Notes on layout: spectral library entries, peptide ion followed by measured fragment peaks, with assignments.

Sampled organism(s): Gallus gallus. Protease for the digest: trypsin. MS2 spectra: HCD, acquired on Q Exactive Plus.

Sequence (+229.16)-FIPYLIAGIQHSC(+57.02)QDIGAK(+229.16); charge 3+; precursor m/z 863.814
101.071|8 <imm(Q)>
110.071|73 <imm(H)>
143.118|6
221.103|6
225.097|15 <int(HS)>
230.170|61 <tag ion>
233.129|7 <int(PY-CO)>
242.149|14 <int(IQ)>
249.097|12
261.123|14 <int(PY)>
266.124|6 <int(QH)>
294.192|6
349.243|14 <a1>
374.207|20 <int(IPY)>
376.275|34 <y1>
377.237|81 <b1>
432.264|16
447.310|20 <y2>
462.325|17 <a2>
475.345|8
487.291|7 <int(IPYL)>
488.805|21
490.321|100 <b2>
504.332|70 <y3>
524.325|16
552.837|9
613.807|16 <y9-H2O++>
615.351|6 <int(PYLIAG)>
617.416|57 <y4>
622.813|31 <y9++>
628.210|11
677.838|9 <y10-H2O++>
686.846|6 <y10++>
719.937|7
732.441|30 <y5>
741.940|6 <b11++>
742.434|6
750.435|38 <b4>
771.909|8
777.437|9
778.438|9
785.454|6 <b12++>
785.954|8 <b12++ M+1>
807.424|10
835.508|12
843.478|7 <y6-NH3>
857.810|8 <parent-H2O+++>
858.139|15 <parent-NH3+++>
860.503|15 <y6>
976.601|29 <b6>
987.007|14 <b15++>
1020.529|34 <y7>
1047.638|19 <b7>
1050.553|19 <y17++>
1089.556|6 <y8-H2O>
1104.662|42 <b8>
1107.564|63 <y8>
1216.658|6
1217.743|16 <b9>
1244.621|28 <y9>
1345.793|19 <b10>
1355.650|8 <y10-NH3>
1372.673|7 <y10>
1542.761|7
Probability correct: 99%

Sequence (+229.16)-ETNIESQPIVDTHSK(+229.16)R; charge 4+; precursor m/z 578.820
101.071|6 <imm(Q)>
102.055|17 <imm(E)>
105.066|6
110.071|7 <imm(H)>
175.119|6 <y1>
181.060|4
183.149|14 <int(PI-CO)>
198.087|3 <int(TN-H2O)>
199.071|5
211.143|6 <int(PI)>
216.097|9 <int(TN)>
230.170|14 <tag ion>
248.180|3
301.139|3
321.686|7
359.212|6 <b1>
365.200|2
376.275|7
425.239|2 <int(PIVD)>
427.921|4 <y9+++>
429.260|33 <y5++>
460.259|8 <b2>
464.935|3
478.263|2 <y6-NH3++>
486.774|6 <y6++>
491.298|3
515.340|6
530.277|2
535.805|2
536.307|25 <y7++>
546.307|6 <a3>
556.283|3
562.338|2
573.014|8
574.302|66 <b3>
592.850|14 <y8++>
602.371|3
632.367|4 <y9-H2O++>
632.864|5 <y9-NH3++>
640.878|4
641.375|100 <y9++>
659.391|11 <a4>
660.386|2
679.857|4
687.385|37 <b4>
688.862|3
696.400|2 <y10-H2O++>
696.891|10 <y10-NH3++>
722.394|3
740.409|3 <y11-NH3++>
748.920|11 <y11++>
756.461|2 <y4>
788.429|9 <a5>
788.924|15
813.444|3 <y12++>
816.427|15 <b5>
857.518|3 <y5>
885.450|4 <b6-H2O>
903.464|5 <b6>
955.505|2 <y6-NH3>
972.539|4 <y6>
1031.510|2 <b7>
1071.612|4 <y7>
1124.621|6
Probability correct: 99%